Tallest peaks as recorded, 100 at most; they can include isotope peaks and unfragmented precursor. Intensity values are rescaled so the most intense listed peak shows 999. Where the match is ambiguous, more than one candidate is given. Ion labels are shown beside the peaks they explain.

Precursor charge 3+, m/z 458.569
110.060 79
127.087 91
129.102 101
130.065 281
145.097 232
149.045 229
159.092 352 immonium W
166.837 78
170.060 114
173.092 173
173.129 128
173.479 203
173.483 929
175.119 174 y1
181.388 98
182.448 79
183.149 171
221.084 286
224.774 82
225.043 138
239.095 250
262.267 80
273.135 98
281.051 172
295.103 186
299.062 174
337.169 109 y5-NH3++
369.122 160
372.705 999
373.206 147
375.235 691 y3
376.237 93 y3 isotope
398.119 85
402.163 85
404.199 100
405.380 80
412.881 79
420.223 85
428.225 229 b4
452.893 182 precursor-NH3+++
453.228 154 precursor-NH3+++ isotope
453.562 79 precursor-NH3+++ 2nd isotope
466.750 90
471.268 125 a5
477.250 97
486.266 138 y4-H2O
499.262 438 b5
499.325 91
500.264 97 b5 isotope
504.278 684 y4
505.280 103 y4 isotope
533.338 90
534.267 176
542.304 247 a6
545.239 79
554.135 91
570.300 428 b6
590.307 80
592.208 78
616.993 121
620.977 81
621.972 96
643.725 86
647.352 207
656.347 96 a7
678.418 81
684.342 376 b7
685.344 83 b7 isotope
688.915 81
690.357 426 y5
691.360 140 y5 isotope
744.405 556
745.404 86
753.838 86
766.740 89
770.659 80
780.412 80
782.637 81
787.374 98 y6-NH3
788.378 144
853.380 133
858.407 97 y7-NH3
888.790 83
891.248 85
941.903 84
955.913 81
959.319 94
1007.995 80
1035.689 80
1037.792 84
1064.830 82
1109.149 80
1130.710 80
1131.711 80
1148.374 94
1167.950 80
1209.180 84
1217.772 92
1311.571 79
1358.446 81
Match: RAAEAANWESLR, 0.99
Modifications: none; Calculated mass: 1372.6848 Da; Cleavages seen: 7 of 11; Species: Chlamydomonas reinhardtii; Neutral mass: 1372.685 Da; Order not shown by the fragments: R1-E4, S10-L11
Another precursor seems to contribute: ATPLNWSK [z=2] - b2 at 173.092, y3 at 420.223, y4 at 534.267, y5 at 647.352, y6 at 744.405

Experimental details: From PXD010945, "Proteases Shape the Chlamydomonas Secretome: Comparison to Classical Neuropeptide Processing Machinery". The sample was taken from Chlamydomonas reinhardtii. Conditions of this sample: material: soluble secretome of mating gametes; extract: SDS-PAGE gel slice, tryptic digest. Protease used: trypsin. For these measurements the instrument was Orbitrap Fusion and fragmentation was done by HCD.